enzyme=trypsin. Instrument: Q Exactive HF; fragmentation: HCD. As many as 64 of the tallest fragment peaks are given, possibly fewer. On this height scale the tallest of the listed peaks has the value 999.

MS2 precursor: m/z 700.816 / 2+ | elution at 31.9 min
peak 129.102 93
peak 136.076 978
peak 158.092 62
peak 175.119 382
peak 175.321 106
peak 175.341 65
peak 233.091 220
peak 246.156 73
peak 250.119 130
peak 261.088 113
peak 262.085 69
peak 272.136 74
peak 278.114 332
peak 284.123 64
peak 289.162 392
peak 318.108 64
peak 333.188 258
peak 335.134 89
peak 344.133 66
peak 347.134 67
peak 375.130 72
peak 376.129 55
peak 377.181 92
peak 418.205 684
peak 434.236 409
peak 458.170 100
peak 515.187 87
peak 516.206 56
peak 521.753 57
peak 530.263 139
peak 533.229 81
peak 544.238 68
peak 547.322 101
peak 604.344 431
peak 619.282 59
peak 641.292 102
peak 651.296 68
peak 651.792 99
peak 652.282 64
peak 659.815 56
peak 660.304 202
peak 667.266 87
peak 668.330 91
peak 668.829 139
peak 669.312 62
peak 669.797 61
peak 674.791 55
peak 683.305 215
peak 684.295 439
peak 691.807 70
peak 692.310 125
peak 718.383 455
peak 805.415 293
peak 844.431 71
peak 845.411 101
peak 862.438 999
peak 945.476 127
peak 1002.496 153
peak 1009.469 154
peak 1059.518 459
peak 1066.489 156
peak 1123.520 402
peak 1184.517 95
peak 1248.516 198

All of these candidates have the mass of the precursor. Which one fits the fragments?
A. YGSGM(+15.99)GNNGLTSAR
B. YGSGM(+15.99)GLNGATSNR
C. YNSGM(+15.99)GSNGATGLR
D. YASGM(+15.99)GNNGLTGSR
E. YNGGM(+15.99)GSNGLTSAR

E.

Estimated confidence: firm
Fragment ions:
| m/z | ion |
|---|---|
| 136.076 | Y immonium |
| 158.092 | y1-NH3 |
| 175.119 | y1 |
| 246.156 | y2 |
| 250.119 | a2 |
| 261.088 | b2-NH3 |
| 262.085 | GGM(+15.99) internal |
| 278.114 | b2 |
| 318.108 | b3-NH3 |
| 333.188 | y3 |
| 335.134 | b3 |
| 375.130 | b4-NH3 |
| 376.129 | NGGM(+15.99) internal |
| 434.236 | y4 |
| 547.322 | y5 |
| 604.344 | y6 |
| 619.282 | y13^2 |
| 691.807 | precursor-H2O^2 |
| 718.383 | y7 |
| 805.415 | y8 |
| 844.431 | y9-H2O |
| 845.411 | y9-NH3 |
| 862.438 | y9 |
| 945.476 | y10-CH4SO |
| 1002.496 | y11-CH4SO |
| 1009.469 | y10 |
| 1059.518 | y12-CH4SO |
| 1066.489 | y11 |
| 1123.520 | y12 |